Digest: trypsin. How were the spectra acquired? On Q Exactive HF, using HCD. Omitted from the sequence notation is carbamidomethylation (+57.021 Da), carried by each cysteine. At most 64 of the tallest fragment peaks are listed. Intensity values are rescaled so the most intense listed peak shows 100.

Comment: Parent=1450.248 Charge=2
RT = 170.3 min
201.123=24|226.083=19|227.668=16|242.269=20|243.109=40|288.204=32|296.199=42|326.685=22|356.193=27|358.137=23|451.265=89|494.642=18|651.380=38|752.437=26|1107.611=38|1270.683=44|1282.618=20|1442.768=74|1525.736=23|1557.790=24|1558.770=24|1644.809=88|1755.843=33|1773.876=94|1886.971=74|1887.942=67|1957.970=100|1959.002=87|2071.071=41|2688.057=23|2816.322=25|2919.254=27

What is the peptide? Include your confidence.
LSLASDNQLALESDTAYQNLTTVYLR
Estimated probability: 99%

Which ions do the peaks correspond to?
288.20	y2
451.27	y3
651.38	y5
752.44	y6
1107.61	y9
1270.68	y10
1442.77	y12
1557.79	y13
1644.81	y14
1773.88	y15
1886.97	y16
1957.97	y17
2071.07	y18
201.12	b2
1558.77	b15
1755.84	y15-H2O
296.20	b3-H2O
243.11	int(NQ)
356.19	int(NQL)
358.14	int(DNQ)

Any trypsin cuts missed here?
No missed sites.